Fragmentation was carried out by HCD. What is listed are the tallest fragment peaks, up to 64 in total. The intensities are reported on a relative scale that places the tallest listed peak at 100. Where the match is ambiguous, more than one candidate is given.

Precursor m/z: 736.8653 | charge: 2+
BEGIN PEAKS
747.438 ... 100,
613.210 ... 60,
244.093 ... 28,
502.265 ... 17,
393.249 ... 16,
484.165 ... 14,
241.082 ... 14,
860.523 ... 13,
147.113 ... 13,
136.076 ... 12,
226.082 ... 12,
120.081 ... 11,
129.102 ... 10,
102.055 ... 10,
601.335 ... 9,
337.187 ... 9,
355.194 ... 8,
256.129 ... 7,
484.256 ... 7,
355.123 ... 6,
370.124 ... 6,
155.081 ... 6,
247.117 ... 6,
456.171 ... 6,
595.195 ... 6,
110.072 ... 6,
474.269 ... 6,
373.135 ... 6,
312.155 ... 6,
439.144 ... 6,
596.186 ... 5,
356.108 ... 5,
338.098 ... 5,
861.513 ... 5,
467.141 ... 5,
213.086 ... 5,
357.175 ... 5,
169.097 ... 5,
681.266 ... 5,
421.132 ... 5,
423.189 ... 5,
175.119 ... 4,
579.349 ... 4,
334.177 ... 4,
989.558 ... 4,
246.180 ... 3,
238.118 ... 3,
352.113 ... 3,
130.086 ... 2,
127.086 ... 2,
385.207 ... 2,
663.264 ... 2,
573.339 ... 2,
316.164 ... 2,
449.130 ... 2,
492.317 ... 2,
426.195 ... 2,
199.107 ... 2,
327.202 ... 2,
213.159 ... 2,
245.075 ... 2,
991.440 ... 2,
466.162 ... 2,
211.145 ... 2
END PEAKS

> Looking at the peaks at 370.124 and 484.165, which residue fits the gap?
The spacing of 114.041 matches asparagine (N), whose residue mass is 114.043.

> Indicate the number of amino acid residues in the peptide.
Length: 13 residues.

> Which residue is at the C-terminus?
Lysine, written K.

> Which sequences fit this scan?
1. [Gln->pyro-Glu]-QEENEIPASVFVK - very strong

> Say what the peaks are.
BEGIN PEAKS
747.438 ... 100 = y7+,
613.210 ... 60 = b5+,
244.093 ... 28 = internal-EN,
502.265 ... 17 = internal-PASVF,
393.249 ... 16 = y3+,
484.165 ... 14 = b4+,
241.082 ... 14 = b2+,
860.523 ... 13 = y8+,
147.113 ... 13 = y1+,
136.076 ... 12 = ?,
226.082 ... 12 = internal-EN-H2O,
120.081 ... 11 = imm. F,
129.102 ... 10 = y1-H2O+,
102.055 ... 10 = imm. E,
601.335 ... 9 = internal-PASVFV,
337.187 ... 9 = ?,
355.194 ... 8 = internal-PASV,
256.129 ... 7 = internal-PAS,
484.256 ... 7 = ?,
355.123 ... 6 = internal-EEN-H2O,
370.124 ... 6 = b3+,
155.081 ... 6 = ?,
247.117 ... 6 = ?,
456.171 ... 6 = a4+,
595.195 ... 6 = b5-H2O+,
110.072 ... 6 = ?,
474.269 ... 6 = ?,
373.135 ... 6 = internal-EEN,
312.155 ... 6 = ?,
439.144 ... 6 = ?,
596.186 ... 5 = b5-NH3+,
356.108 ... 5 = ?,
338.098 ... 5 = ?,
861.513 ... 5 = ?,
467.141 ... 5 = b4-NH3+,
213.086 ... 5 = a2+,
357.175 ... 5 = internal-NEI,
169.097 ... 5 = internal-PA,
681.266 ... 5 = ?,
421.132 ... 5 = ?,
423.189 ... 5 = ?,
175.119 ... 4 = ?,
579.349 ... 4 = y5+,
334.177 ... 4 = internal-SVF,
989.558 ... 4 = y9+,
246.180 ... 3 = y2+,
238.118 ... 3 = internal-PAS-H2O,
352.113 ... 3 = b3-H2O+,
130.086 ... 2 = y1-NH3+,
127.086 ... 2 = ?,
385.207 ... 2 = ?,
663.264 ... 2 = ?,
573.339 ... 2 = ?,
316.164 ... 2 = internal-SVF-H2O,
449.130 ... 2 = ?,
492.317 ... 2 = y4+,
426.195 ... 2 = ?,
199.107 ... 2 = ?,
327.202 ... 2 = ?,
213.159 ... 2 = ?,
245.075 ... 2 = ?,
991.440 ... 2 = ?,
466.162 ... 2 = ?,
211.145 ... 2 = internal-IP
END PEAKS

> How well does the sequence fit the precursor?
Taking 736.8670 as the calculated m/z, the error equals -2.3 ppm.

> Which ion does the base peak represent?
Ion y7+ is the peak at m/z 747.438: the last 7 residues (PASVFVK), charge 1+.